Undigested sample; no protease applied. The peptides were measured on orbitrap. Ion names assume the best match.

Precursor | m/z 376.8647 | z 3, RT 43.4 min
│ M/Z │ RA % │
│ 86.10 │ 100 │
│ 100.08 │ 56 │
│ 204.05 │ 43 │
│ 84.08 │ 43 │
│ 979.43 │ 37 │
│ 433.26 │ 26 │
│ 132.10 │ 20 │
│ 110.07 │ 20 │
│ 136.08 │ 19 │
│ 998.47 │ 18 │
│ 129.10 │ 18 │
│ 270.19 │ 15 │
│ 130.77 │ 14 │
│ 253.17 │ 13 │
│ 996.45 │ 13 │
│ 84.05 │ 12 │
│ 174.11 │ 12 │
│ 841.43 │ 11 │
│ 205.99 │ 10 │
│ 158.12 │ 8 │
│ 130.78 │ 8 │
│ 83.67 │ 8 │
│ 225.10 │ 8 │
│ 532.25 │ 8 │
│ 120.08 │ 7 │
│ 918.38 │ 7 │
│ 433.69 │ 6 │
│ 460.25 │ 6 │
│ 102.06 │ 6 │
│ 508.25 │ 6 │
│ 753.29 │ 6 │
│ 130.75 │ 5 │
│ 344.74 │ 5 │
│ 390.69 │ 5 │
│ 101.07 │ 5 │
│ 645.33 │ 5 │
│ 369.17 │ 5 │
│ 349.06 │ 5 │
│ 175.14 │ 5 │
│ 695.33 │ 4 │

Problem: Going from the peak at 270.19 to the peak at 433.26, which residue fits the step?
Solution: The observed gap, 163.07, agrees with the residue mass of tyrosine (Y), 163.06.

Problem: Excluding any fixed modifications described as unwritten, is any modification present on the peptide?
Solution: No, none to report.

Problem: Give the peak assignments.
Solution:
| m/z | ion |
|---|---|
| 132.10 | y1 +L |
| 508.25 | y8^2 |
| 270.19 | b2 +IR |
| 433.26 | b3 +Y |
| 645.33 | b5 +PD |
| 998.47 | y8-NH3 |
| 253.17 | b2-NH3 |
| 532.25 | int(RYPD) |
| 84.05 | Imm-Q-NH3 |
| 86.10 | Imm-L/I |
| 101.07 | Imm-Q |
| 110.07 | Imm-H |
| 136.08 | Imm-Y |

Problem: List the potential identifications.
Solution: IRYPDSHQL - confident

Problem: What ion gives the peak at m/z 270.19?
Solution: The signal at m/z 270.19 is annotated b2: the first 2 residues (IR), charge 1+.

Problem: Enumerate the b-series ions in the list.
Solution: b2, b3 and b5.